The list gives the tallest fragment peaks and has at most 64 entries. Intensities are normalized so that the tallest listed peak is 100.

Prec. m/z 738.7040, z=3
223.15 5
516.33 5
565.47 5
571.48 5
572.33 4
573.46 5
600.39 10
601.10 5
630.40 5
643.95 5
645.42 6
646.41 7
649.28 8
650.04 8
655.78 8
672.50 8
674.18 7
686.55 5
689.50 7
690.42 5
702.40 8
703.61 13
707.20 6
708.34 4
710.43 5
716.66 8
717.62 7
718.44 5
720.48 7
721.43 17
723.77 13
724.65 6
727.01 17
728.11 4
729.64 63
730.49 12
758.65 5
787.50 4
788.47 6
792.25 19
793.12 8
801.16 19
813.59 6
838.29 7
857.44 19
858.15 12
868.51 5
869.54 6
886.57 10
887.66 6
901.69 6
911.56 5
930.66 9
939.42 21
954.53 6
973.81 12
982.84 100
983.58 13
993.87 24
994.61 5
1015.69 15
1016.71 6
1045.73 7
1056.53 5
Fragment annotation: y5+ 573.46, y6+ +E 702.40, y11++ 672.50, y13++ +QE 801.16, y14++ +L 857.44, y15++ +Y 939.42, y16++ +S 982.84, b8+ 1056.53, a2+ 223.15, y8+ or y15-NH3++ 930.66
Top hit: SYSYLQEK[+57.0215]LDNNEIIEAK
Confidence: possible
Close rivals: SYSYLQE[+57.0215]KLDNNEIIEAK [unlikely]
These differ only in where the modification sits.

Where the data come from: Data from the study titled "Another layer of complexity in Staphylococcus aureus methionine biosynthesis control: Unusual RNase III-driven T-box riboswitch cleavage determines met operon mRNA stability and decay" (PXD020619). The sample material stems from Staphylococcus aureus subsp. aureus str. Newman. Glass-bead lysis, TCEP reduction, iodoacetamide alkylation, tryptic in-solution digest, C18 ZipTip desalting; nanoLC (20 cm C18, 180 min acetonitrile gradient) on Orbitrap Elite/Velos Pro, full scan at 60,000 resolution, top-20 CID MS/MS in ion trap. Recorded for this sample: strain: Newman; material: cells; medium: chemically defined medium without methionine; treatment: methionine addition after methionine deprivation; dose: 10 mM methionine; time: 240 min after methionine addition; method: Orbitrap Elite, label-free. The proteins were cleaved with trypsin. Fragmentation = CID. Expect fragment mass errors of up to 0.5 m/z.